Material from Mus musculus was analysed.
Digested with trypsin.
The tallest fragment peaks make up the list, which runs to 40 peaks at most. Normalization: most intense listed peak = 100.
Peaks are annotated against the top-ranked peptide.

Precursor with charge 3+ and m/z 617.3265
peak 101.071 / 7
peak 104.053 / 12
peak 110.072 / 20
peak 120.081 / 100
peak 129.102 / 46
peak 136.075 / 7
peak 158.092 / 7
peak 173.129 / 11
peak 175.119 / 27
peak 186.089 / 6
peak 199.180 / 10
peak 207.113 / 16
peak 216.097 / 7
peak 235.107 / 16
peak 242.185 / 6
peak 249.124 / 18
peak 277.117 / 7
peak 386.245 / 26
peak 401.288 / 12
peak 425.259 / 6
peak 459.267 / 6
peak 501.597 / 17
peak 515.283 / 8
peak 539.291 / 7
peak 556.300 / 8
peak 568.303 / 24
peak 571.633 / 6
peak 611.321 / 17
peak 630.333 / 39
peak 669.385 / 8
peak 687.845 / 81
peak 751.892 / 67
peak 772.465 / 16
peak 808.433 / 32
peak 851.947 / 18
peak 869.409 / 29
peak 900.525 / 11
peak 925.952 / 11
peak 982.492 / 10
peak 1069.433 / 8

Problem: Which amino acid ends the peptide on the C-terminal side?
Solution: R = arginine.

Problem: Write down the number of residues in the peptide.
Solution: Peptide length = 15 residues.

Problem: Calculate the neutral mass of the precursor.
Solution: With 1.00728 as the proton mass, (m/z − 1.00728) × 3 = 1848.958 Da.

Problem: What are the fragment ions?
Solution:
- 120.081: imm. F
- 158.092: y1-NH3
- 175.119: y1
- 207.113: a2
- 235.107: b2
- 242.185: internal LK
- 386.245: y6²⁺
- 401.288: y3
- 501.597: y12³⁺
- 515.283: y8²⁺
- 539.291: y13³⁺
- 568.303: y14³⁺
- 611.321: precursor-H2O³⁺
- 630.333: y10²⁺
- 687.845: y11²⁺
- 751.892: y12²⁺
- 808.433: y13²⁺
- 851.947: y14²⁺
- 900.525: y7

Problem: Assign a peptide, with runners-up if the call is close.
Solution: FSLKDTEEEVRDIIR
Match confidence: confident